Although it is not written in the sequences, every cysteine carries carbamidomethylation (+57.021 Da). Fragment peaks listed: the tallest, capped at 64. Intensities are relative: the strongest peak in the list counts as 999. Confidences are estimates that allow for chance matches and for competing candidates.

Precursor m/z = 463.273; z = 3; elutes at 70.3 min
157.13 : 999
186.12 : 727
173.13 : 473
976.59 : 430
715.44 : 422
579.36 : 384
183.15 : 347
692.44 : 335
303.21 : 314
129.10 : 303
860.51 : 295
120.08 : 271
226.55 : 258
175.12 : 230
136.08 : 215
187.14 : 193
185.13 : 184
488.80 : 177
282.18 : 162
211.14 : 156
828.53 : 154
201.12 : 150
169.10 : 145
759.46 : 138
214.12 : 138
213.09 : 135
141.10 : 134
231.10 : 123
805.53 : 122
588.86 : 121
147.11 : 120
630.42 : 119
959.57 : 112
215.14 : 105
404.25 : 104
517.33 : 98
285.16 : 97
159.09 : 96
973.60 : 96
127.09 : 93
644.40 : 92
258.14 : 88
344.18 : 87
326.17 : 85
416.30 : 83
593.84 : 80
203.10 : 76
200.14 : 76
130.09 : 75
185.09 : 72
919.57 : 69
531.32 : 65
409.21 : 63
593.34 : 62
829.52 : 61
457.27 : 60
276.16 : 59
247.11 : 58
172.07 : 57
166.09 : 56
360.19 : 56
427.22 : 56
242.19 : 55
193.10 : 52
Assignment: AIETLTELLKEK (firm)
Mods: none; Bonds covered: 9 of 11; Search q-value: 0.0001; Protein match: HEAT repeat-containing protein (Ferpe_1712, H9UE25); Position in protein: 816-827; Taxon: Fervidobacterium pennivorans; Stretches of unproven order: A1-I2, E3-T4
Fragment annotation: 147.11 = y1 | 276.16 = y2 | 404.25 = y3 | 517.33 = y4 | 630.42 = y5 | 759.46 = y6 | 860.51 = y7 | 973.60 = y8 | 185.13 = b2 | 129.10 = y1-H2O | 130.09 = y1-NH3 | 258.14 = y2-H2O | 593.34 = y10-H2O++ | 157.13 = a2 | 457.27 = precursor-H2O+++ | 326.17 = internal-IET-H2O | 344.18 = internal-IET | 593.84 = y10-H2O++ M+1

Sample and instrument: The sample was sourced from Fervidobacterium pennivorans DSM 9078. Protease: trypsin. Acquired on Orbitrap Exploris 480.